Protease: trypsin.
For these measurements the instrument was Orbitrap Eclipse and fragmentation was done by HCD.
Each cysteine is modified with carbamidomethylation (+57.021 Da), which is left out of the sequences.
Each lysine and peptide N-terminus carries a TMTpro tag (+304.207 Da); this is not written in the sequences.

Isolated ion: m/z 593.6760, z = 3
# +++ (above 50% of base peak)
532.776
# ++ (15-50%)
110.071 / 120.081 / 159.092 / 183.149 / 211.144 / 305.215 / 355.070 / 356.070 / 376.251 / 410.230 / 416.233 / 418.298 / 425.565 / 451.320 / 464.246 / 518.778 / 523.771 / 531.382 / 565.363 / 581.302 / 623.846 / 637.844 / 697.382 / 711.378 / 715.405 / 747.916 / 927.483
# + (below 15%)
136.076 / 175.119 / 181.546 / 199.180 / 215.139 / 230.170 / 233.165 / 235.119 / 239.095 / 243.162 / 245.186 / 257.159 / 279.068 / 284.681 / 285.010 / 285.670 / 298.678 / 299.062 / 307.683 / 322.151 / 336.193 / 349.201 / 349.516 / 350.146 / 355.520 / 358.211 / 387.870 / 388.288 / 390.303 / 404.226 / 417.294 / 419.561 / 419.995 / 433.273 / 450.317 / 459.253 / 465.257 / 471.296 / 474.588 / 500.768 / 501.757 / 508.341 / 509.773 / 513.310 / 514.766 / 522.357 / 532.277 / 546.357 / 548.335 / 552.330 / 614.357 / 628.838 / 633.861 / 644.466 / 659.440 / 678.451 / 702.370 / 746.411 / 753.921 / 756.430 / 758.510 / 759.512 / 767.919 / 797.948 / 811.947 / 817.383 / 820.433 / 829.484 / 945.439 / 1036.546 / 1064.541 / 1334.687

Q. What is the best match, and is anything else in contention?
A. AHTTPDHPLFLLL [99%]

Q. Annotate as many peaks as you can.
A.
y2 245.186
y11++ 633.861
b1 376.251
b2 513.310
b2++ 257.159
b3 614.357
b3++ 307.683
b4 715.405
b4++ 358.211
b6 927.483
b6++ 464.246
b7 1064.541
b7++ 532.776
b8++ 581.302
b9++ 637.844
b10++ 711.378
b11++ 767.919
b3-H2O++ 298.678
b4-H2O++ 349.201
b7-H2O++ 523.771
b9-H2O++ 628.838
b10-H2O++ 702.370
a7 1036.546
int. PDH 350.146
int. PLFL 471.296
H immonium 110.071
F immonium 120.081
intact tag 305.215

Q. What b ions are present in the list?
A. b1, b2, b3, b4, b6, b7, b8, b9, b10 and b11.

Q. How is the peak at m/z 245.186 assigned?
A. The annotation at m/z 245.186 is y2, which stands for the last 2 residues (LL), charge 1+.

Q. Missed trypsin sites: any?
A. The peptide contains none.

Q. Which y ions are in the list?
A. y2 and y11.